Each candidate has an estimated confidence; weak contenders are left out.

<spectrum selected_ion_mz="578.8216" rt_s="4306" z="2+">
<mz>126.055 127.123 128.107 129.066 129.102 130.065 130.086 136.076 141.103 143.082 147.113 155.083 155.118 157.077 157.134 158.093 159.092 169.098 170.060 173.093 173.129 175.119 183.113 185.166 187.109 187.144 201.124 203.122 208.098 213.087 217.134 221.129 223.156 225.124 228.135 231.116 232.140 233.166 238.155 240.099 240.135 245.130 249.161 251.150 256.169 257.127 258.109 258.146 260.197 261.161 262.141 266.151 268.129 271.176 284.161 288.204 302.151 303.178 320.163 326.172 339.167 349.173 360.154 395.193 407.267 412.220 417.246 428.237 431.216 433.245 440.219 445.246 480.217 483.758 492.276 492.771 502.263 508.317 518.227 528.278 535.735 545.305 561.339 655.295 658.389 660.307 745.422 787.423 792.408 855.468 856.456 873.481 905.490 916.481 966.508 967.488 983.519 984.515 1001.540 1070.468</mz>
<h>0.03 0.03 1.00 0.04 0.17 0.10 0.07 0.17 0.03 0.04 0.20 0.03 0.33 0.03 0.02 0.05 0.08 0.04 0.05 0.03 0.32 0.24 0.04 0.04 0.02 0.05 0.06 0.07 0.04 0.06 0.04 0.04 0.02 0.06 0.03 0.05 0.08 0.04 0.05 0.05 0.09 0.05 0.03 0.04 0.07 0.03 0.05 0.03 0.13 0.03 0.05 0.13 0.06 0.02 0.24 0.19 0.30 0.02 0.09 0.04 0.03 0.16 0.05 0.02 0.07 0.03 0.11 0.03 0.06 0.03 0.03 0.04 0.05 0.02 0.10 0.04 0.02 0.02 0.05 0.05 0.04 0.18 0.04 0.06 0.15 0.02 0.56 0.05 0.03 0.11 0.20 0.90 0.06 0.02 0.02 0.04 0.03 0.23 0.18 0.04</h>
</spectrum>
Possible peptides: {"[Acetyl]-LQQSLQELR": "80%"}
Assigned peaks: 175.119 y1 +R, 288.204 y2 +L, 417.246 y3 +E, 545.305 y4 +Q, 658.389 y5 +L, 745.422 y6 +S, 873.481 y7 +Q, 1001.540 y8 +Q, 284.161 b2 +[Acetyl]-LQ, 412.220 b3 +Q, 158.093 y1-NH3, 271.176 y2-NH3, 528.278 y4-NH3, 855.468 y7-H2O, 856.456 y7-NH3, 428.237 y7-H2O^2, 984.515 y8-NH3, 266.151 b2-H2O, 395.193 b3-NH3, 128.107 a1, 256.169 a2, 173.129 int(SL-CO), 183.113 int(SL-H2O), 201.124 int(SL), 240.099 int(QE-H2O), 257.127 int(QQ), 258.109 int(QE)

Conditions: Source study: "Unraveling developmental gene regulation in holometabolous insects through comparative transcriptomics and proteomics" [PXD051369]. Sample: Bombyx mori. Conditions of this sample: material: whole animal; time: pupa, day 3 post-pupation; stage: pupa. The proteins had been digested by trypsin. Fragmentation: HCD; instrument: Orbitrap Exploris 480.